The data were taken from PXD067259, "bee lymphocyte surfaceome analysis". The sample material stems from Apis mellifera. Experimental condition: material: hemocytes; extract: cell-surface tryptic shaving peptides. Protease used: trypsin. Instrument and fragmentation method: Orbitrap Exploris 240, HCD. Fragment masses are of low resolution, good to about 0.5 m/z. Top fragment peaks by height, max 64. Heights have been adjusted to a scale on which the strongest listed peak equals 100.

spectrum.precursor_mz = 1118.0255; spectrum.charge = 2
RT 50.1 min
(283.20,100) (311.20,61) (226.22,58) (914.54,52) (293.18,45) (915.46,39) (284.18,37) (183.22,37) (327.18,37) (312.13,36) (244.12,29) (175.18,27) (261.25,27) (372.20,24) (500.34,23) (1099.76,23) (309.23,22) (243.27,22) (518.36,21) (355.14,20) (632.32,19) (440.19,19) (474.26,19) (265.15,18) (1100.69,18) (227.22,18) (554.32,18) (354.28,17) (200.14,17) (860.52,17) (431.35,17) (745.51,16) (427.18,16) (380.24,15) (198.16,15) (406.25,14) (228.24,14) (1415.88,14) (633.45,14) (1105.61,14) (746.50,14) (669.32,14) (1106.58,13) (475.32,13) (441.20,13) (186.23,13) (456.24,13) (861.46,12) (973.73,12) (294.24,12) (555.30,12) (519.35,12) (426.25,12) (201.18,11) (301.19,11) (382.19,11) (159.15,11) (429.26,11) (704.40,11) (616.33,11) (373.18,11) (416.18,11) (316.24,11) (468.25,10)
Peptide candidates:
- YFYEIDNWMLDLNSGLNK, confident, 99%
PTMs: none | Precursor error: +0.5 ppm | Matched intensity: 31% | Bonds covered: 9 of 17 | From protein: Hexamerin 70a (Hex70a, A0A8U0WQF3) | Position in protein: 539-556 | Organism: Apis mellifera | Observed mass: 2234.036 Da | Order taken from the database: Y1-F2, E4-M9, G15-L16, N17-K18
Fragment matches: {"imm(W)": 159.15, "y2-H2O+": 243.27, "y2+": 261.25, "a2+": 283.20, "b2-H2O+": 293.18, "b2+": 311.20, "y4+": 431.35, "b3-H2O+": 456.24, "b3+": 474.26, "y5-H2O+": 500.34, "y5+": 518.36, "y6+": 632.32, "y7+": 745.51, "y8+": 860.52, "y9+": 973.73}